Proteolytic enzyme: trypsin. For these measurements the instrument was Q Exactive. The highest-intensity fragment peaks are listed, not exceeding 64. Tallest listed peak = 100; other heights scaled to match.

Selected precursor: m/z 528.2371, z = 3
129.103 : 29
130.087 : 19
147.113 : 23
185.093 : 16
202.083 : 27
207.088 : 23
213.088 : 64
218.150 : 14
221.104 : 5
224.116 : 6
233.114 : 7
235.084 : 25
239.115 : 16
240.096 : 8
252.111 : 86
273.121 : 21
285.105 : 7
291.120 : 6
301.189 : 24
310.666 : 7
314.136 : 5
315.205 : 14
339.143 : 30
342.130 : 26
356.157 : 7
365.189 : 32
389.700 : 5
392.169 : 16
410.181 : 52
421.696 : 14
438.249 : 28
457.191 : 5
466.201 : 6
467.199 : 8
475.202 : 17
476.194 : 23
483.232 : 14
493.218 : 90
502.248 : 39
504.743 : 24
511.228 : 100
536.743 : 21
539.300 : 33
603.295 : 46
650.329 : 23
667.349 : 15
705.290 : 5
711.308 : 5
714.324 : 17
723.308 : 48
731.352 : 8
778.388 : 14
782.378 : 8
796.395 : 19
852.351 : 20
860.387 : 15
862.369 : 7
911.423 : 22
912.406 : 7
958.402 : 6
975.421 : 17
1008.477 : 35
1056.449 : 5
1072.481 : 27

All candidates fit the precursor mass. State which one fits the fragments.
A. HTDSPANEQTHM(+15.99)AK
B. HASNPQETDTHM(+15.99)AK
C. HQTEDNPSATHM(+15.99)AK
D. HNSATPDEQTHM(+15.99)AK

D, HNSATPDEQTHM(+15.99)AK.

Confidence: almost certain, 99%
Ion assignments:
* 147.11 = y1
* 218.15 = y2
* 365.19 = y3
* 502.25 = y4
* 603.30 = y5
* 731.35 = y6
* 860.39 = y7
* 975.42 = y8
* 1072.48 = y9
* 536.74 = y9 2+
* 252.11 = b2
* 339.14 = b3
* 410.18 = b4
* 511.23 = b5
* 723.31 = b7
* 852.35 = b8
* 129.10 = y1-H2O
* 130.09 = y1-NH3
* 301.19 = y3-CH4SO
* 438.25 = y4-CH4SO
* 539.30 = y5-CH4SO
* 714.32 = y6-NH3
* 796.40 = y7-CH4SO
* 421.70 = y7-H2O 2+
* 911.42 = y8-CH4SO
* 958.40 = y8-NH3
* 1008.48 = y9-CH4SO
* 504.74 = y9-CH4SO 2+
* 235.08 = b2-NH3
* 392.17 = b4-H2O
* 493.22 = b5-H2O
* 705.29 = b7-H2O
* 224.12 = a2
* 483.23 = a5
* 185.09 = internal PD-CO
* 202.08 = internal NS
* 213.09 = internal PD
* 221.10 = internal TH-H2O
* 239.12 = internal TH
* 273.12 = internal NSA
* 285.11 = internal HM(+15.99)
* 314.14 = internal TPD
* 342.13 = internal PDE
* 457.19 = internal THM(+15.99)A